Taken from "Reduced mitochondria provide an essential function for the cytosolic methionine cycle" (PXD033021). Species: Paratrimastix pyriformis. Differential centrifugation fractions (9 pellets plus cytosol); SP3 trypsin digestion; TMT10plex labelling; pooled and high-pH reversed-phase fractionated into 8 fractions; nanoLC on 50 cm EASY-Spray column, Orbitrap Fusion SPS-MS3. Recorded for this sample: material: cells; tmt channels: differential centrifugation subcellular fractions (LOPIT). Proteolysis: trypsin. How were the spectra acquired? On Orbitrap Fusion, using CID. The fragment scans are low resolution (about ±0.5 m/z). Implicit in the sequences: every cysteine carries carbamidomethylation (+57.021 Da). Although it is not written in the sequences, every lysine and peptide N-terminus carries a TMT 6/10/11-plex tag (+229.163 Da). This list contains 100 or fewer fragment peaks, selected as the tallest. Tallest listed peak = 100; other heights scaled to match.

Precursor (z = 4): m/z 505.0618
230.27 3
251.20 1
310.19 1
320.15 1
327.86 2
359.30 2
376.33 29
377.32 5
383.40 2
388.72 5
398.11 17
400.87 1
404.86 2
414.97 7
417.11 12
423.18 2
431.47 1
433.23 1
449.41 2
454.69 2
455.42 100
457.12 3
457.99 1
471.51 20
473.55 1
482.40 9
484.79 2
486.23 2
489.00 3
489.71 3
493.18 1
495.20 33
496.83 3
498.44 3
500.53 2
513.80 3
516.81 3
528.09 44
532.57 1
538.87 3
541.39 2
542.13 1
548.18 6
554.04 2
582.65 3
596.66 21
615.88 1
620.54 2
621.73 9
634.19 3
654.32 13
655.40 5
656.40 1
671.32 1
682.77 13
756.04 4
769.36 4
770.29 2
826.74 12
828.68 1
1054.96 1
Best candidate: KLQIIHGDFMK
Probability correct: 99%
Formula: C85[13C]12H160N19[15N]3O21S
Monoisotopic mass: 2016.2163 Da
Error: +0.9 ppm
Cleavages seen: 8 of 10
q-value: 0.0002
Protein: rRNA adenine N(6)-methyltransferase (PAPYR_1682, A0ABQ8UT21)
Position in protein: 95-105
Species: Paratrimastix pyriformis
Observed mass: 2016.218 Da
Order not shown by the fragments: K1-Q3
Ions assigned:
- y1, 376.33
- y1 iso1, 377.32
- b6+++, 398.11
- y5-H2O++, 404.86
- b3++, 414.97
- b7+++, 417.11
- b8+++, 455.42
- b4++, 471.51
- y6++, 482.40
- b5++, 528.09
- y7++, 538.87
- b6++, 596.66
- y3, 654.32
- y3 iso1, 655.40
- b8++, 682.77
- b9++, 756.04
- y4, 769.36
- y4 iso1, 770.29